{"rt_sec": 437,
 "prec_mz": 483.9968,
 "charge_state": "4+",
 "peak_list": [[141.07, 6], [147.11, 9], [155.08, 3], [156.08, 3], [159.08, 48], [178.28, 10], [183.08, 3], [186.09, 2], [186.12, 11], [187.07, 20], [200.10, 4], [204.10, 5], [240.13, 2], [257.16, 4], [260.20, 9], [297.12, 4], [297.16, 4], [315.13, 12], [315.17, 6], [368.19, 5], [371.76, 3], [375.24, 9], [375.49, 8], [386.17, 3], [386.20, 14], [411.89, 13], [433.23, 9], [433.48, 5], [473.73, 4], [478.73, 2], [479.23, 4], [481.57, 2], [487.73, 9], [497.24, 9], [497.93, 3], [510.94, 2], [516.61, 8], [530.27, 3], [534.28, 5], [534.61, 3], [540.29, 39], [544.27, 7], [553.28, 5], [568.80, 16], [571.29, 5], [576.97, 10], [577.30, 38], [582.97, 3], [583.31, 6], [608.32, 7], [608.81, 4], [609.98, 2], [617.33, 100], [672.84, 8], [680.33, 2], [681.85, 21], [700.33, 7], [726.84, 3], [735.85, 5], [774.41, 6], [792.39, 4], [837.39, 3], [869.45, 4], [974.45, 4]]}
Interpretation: DAQAGKEPGGSRAHSSHLK (99%)
Formula: C79H129N29O28
Precursor mass error: +1.0 ppm
Bonds covered: 9 of 18
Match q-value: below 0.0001
Source protein: Cellular tumor antigen p53 (TP53, P04637)
Protein's organism: Homo sapiens
Residues the ladder does not order: D1-A2, G5-K6, G10-H17
Matched peaks:
  147.11 y1
  155.08 internal PG
  159.08 a2
  186.12 internal GK
  187.07 b2
  200.10 internal AQ
  257.16 internal AGK
  260.20 y2
  297.12 b3-H2O
  297.16 internal GKE-H2O
  315.13 b3
  315.17 internal GKE
  386.17 b4
  386.20 internal AGKE
  411.89 y12^3+
  516.61 y15^3+
  540.29 y10^2+
  553.28 b6-H2O
  568.80 y11^2+
  582.97 y17^3+
  583.31 y17^3+ M+1
  608.32 y12-H2O^2+
  608.81 y12-NH3^2+
  617.33 y12^2+
  672.84 y13-H2O^2+
  681.85 y13^2+
  700.33 b7
  774.41 y15^2+
  837.39 b17^2+

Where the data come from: Species in the dataset: Homo sapiens and Mus musculus. Experimental condition: genotype: JMJD5 catalytically dead mutant. The digesting enzyme was trypsin. The mass spectrometer used was Orbitrap Fusion Lumos, with HCD as the fragmentation method.